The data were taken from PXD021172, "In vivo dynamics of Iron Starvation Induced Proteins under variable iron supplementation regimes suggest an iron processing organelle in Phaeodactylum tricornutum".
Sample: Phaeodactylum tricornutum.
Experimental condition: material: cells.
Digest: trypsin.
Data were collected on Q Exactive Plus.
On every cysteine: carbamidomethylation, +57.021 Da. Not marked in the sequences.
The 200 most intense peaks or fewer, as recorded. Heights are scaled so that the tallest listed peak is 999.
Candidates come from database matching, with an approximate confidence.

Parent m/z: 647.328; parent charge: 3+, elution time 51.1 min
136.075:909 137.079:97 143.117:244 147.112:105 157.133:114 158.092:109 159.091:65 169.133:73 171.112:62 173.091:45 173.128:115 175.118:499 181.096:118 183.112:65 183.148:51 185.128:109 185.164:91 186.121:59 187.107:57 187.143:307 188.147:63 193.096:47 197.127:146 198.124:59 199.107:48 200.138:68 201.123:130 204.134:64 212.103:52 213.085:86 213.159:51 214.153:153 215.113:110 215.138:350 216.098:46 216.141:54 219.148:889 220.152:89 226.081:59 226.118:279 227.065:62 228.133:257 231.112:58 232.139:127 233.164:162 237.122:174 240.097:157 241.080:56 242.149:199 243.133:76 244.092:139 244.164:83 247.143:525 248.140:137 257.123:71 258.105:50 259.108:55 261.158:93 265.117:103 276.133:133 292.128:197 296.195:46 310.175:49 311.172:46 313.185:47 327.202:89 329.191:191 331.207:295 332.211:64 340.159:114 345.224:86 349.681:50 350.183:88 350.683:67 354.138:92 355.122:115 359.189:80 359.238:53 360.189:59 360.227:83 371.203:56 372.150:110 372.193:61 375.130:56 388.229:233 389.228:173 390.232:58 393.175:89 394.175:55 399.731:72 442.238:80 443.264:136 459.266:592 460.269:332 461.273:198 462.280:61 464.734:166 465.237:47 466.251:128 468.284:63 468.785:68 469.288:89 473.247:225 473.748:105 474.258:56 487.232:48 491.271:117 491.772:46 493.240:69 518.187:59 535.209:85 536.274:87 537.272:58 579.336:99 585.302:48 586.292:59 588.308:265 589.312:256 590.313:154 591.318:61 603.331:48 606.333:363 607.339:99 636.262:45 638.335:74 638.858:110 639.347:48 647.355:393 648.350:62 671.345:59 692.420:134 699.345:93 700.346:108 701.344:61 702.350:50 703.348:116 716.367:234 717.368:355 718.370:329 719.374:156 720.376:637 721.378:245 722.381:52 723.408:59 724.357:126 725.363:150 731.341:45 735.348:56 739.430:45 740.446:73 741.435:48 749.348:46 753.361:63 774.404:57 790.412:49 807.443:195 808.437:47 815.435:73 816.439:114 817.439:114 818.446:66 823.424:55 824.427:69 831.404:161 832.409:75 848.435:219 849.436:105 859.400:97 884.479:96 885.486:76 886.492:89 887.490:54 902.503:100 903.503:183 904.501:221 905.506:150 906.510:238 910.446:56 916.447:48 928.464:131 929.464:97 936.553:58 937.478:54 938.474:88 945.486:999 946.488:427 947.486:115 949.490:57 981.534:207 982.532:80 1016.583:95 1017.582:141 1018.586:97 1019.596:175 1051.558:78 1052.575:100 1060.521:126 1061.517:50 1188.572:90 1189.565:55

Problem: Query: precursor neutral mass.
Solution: 1938.962 Da, the result of (m/z minus 1.00728) times 3.

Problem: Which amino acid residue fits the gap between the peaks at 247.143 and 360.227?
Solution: The observed gap, 113.084, agrees with the residue mass of leucine or isoleucine (L/I), 113.084.

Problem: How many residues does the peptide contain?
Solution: It contains 16 residues.

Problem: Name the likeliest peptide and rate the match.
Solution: FVITYQQDPQNFQGVR
Confidence in the match: 99%
Other possibilities: none close

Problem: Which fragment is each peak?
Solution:
175.118	y1+
331.207	y3+
459.266	y4+
606.333	y5+
720.376	y6+
848.435	y7+
945.486	y8+
473.247	y8++
1060.521	y9+
1188.572	y10+
247.143	b2+
360.227	b3+
158.092	y1-NH3+
442.238	y4-NH3+
703.348	y6-NH3+
831.404	y7-NH3+
928.464	y8-NH3+
464.734	y8-NH3++
731.341	y12-H2O++
443.264	b4-H2O+
219.148	a2+
185.164	internal VI-CO
187.143	internal IT-CO
197.127	internal IT-H2O
198.124	internal PQ-CO
213.085	internal DP
213.159	internal VI
215.138	internal IT
216.098	internal QD-CO
226.118	internal PQ
237.122	internal TY-CO
244.092	internal QD
257.123	internal QQ
265.117	internal TY
292.128	internal YQ
340.159	internal PQN
372.150	internal QQD
393.175	internal TYQ
535.209	internal YQQD
136.075	immonium Y
137.079	immonium Y 13C
188.147	internal IT-CO 13C
216.141	internal IT 13C
220.152	a2+ 13C
332.211	y3+ 13C
460.269	y4+ 13C
461.273	y4+ 13C2
462.280	y4+ 13C3
465.237	y8-NH3++ 13C
473.748	y8++ 13C
607.339	y5+ 13C
721.378	y6+ 13C
722.381	y6+ 13C2
832.409	y7-NH3+ 13C
849.436	y7+ 13C
929.464	y8-NH3+ 13C
946.488	y8+ 13C
947.486	y8+ 13C2
1061.517	y9+ 13C
1189.565	y10+ 13C
Apparently also in the isolation window: QFIVDIIHPGR, charge 2, m/z 647.87; its peaks: y2+ 232.139, b2+ 276.133, y3+ 329.191, y4+ 466.251, y5+ 579.336, y6+ 692.420, y7+ 807.443, y8+ 906.510, y9+ 1019.596